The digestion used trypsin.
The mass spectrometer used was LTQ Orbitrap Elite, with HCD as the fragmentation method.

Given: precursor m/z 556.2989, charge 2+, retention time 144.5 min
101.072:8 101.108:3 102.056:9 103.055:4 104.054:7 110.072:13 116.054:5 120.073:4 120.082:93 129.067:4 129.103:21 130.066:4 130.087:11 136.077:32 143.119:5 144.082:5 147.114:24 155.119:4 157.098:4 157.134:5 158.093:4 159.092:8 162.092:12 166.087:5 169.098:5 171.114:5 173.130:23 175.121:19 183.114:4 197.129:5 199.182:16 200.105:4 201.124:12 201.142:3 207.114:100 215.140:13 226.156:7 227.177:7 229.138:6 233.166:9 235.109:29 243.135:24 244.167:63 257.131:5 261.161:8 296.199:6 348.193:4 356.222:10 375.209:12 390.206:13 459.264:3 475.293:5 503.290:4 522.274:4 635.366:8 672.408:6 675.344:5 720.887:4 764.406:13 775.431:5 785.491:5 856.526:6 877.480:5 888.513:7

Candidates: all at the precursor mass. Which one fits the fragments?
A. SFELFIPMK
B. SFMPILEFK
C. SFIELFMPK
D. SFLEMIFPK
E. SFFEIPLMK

Final answer: C, SFIELFMPK.

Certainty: high
Assignments:
147.114  y(1)
244.167  y(2)
375.209  y(3)
522.274  y(4)
635.366  y(5)
764.406  y(6)
877.480  y(7)
235.109  b(2)
348.193  b(3)
129.103  y(1)-H2O
130.087  y(1)-NH3
226.156  y(2)-H2O
207.114  a(2)
215.140  int(IE-CO)
233.166  int(FI-CO)
243.135  int(IE)
261.161  int(FI)
356.222  int(IEL)
390.206  int(FIE)
503.290  int(FIEL)
101.108  imm. K
102.056  imm. E
104.054  imm. M
120.082  imm. F